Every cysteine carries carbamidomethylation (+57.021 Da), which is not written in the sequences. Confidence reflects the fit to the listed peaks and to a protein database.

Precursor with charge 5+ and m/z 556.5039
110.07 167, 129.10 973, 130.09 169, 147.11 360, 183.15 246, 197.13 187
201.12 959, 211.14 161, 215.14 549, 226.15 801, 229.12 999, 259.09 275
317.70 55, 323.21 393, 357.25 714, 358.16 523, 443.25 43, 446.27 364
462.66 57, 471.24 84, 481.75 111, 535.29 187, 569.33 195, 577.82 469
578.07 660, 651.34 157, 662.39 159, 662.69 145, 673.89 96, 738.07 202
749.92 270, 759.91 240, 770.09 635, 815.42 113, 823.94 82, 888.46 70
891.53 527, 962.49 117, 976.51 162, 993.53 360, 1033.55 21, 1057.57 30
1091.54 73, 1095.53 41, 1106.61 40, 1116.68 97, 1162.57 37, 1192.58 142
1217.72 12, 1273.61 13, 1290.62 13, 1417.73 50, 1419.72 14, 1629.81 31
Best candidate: VEELPPKPLEQGDETPKPPKPDPLK
Match probability: 99%
Calculated mass: 2777.4851 Da
Mass error: -0.7 ppm
Share of listed intensity explained: 73%
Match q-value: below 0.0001
Stretches of unproven order: V1-E2, P8-L9, G12-D13, P16-K17, P18-K20, P21-D22, P23-L24
Interpreted peaks:
110.07 167 (unknown), 129.10 973 (y1-18), 130.09 169 (y1-17), 147.11 360 (y1), 183.15 246 (LP-28 internal), 197.13 187 (unknown)
201.12 959 (a2), 211.14 161 (LP internal), 215.14 549 (unknown), 226.15 801 (PK internal), 229.12 999 (b2), 259.09 275 (EE internal)
317.70 55 (unknown), 323.21 393 (PPK internal), 357.25 714 (y3), 358.16 523 (b3), 443.25 43 (a4), 446.27 364 (y8^2+)
462.66 57 (unknown), 471.24 84 (b4), 481.75 111 (unknown), 535.29 187 (PPKPD internal), 569.33 195 (y5), 577.82 469 (unknown)
578.07 660 (unknown), 651.34 157 (unknown), 662.39 159 (PPKPLE internal), 662.69 145 (y18^3+), 673.89 96 (y12^2+), 738.07 202 (unknown)
749.92 270 (unknown), 759.91 240 (y14^2+), 770.09 635 (y21^3+), 815.42 113 (y15-17^2+), 823.94 82 (y15^2+), 888.46 70 (y16^2+)
891.53 527 (y8), 962.49 117 (unknown), 976.51 162 (unknown), 993.53 360 (y18^2+), 1033.55 21 (unknown), 1057.57 30 (y19^2+)
1091.54 73 (unknown), 1095.53 41 (unknown), 1106.61 40 (unknown), 1116.68 97 (y10), 1162.57 37 (unknown), 1192.58 142 (unknown)
1217.72 12 (y11), 1273.61 13 (unknown), 1290.62 13 (unknown), 1417.73 50 (unknown), 1419.72 14 (unknown), 1629.81 31 (unknown)

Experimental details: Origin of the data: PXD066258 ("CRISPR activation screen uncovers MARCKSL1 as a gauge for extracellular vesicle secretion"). Species sampled: Homo sapiens. Enzyme used for proteolysis: trypsin. Tandem mass spectra were obtained by HCD.